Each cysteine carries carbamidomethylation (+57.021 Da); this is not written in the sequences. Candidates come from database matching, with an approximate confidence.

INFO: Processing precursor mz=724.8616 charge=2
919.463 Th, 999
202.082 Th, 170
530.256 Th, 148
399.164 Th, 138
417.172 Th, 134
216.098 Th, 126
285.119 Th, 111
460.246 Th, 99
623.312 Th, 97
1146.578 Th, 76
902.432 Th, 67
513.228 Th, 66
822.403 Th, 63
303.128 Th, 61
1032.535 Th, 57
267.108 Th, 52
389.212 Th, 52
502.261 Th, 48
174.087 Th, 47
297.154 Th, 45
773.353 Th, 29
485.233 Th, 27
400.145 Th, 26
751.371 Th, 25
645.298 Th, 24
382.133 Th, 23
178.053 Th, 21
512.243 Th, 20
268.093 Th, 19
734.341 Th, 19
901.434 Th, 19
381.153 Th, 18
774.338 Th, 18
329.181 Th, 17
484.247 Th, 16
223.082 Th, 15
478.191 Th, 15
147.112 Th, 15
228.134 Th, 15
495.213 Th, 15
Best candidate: NSTNIPAQYANQK
Estimated confidence: 99%
Next best: none
Formula: C61H97N19O22; Calculated mass: 1447.7056 Da; Precursor error: +2.1 ppm; Intensity explained: 91%; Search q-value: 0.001; Protein match: Peptidase (RAM_47415, A0A9R0P7U6); Protein positions: 38-50; Observed mass: 1447.709 Da; Cleavage: one end was not made by the enzyme; Order not shown by the fragments: N1-S2, N11-Q12
Ion assignments:
919.463 Th, 999 <y8>
202.082 Th, 170 <b2>
530.256 Th, 148 <b5>
399.164 Th, 138 <b4-H2O>
417.172 Th, 134 <b4>
216.098 Th, 126 <internal TN>
285.119 Th, 111 <b3-H2O>
460.246 Th, 99 <y4>
623.312 Th, 97 <y5>
1146.578 Th, 76 <y10>
902.432 Th, 67 <y8-NH3>
513.228 Th, 66 <b5-NH3>
822.403 Th, 63 <y7>
303.128 Th, 61 <b3>
1032.535 Th, 57 <y9>
267.108 Th, 52 <unknown>
389.212 Th, 52 <y3>
502.261 Th, 48 <a5>
174.087 Th, 47 <a2>
297.154 Th, 45 <internal PAQ>
773.353 Th, 29 <unknown>
485.233 Th, 27 <unknown>
400.145 Th, 26 <b4-NH3>
751.371 Th, 25 <y6>
645.298 Th, 24 <internal PAQYAN>
382.133 Th, 23 <unknown>
178.053 Th, 21 <unknown>
512.243 Th, 20 <b5-H2O>
268.093 Th, 19 <unknown>
734.341 Th, 19 <y6-NH3>
901.434 Th, 19 <unknown>
381.153 Th, 18 <unknown>
774.338 Th, 18 <unknown>
329.181 Th, 17 <internal TNI>
484.247 Th, 16 <unknown>
223.082 Th, 15 <unknown>
478.191 Th, 15 <unknown>
147.112 Th, 15 <y1>
228.134 Th, 15 <internal NI>
495.213 Th, 15 <unknown>

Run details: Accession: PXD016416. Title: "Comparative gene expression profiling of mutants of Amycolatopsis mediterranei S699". Organism of origin: Amycolatopsis mediterranei S699. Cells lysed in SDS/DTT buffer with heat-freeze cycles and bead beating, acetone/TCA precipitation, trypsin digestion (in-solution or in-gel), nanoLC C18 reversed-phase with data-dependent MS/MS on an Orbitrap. Conditions of this sample: material: cells. Proteins were cut into peptides with trypsin. Which instrument? Q Exactive.